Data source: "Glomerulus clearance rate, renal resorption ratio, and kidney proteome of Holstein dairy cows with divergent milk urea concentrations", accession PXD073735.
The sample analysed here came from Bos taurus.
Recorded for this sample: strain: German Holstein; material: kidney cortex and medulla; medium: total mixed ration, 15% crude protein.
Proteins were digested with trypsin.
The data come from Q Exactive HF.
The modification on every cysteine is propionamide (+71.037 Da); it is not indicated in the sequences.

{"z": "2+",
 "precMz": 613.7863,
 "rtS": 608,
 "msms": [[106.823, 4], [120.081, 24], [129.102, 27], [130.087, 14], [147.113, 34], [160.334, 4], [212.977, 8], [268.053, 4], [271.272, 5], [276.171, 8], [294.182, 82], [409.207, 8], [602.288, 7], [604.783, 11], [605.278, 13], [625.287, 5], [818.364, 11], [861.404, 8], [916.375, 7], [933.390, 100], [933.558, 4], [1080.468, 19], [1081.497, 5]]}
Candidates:
  RSTQESEDFK | very likely, 90%
Calculated mass: 1225.5575 Da
Cleavages seen: 4 of 9
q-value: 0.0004
Source protein: Acyl-coenzyme A thioesterase THEM4 (THEM4, A1A4L1)
Position in protein: 82-91
Species: Bos taurus
Neutral mass: 1225.558 Da
Ion assignments: 120.081 [immonium F], 129.102 [y1-H2O], 130.087 [y1-NH3], 147.113 [y1], 276.171 [y2-H2O], 294.182 [y2], 409.207 [y3], 602.288 [b5], 604.783 [p-H2O^2], 605.278 [p-NH3^2], 625.287 [y5], 818.364 [b7], 933.390 [b8], 1080.468 [b9]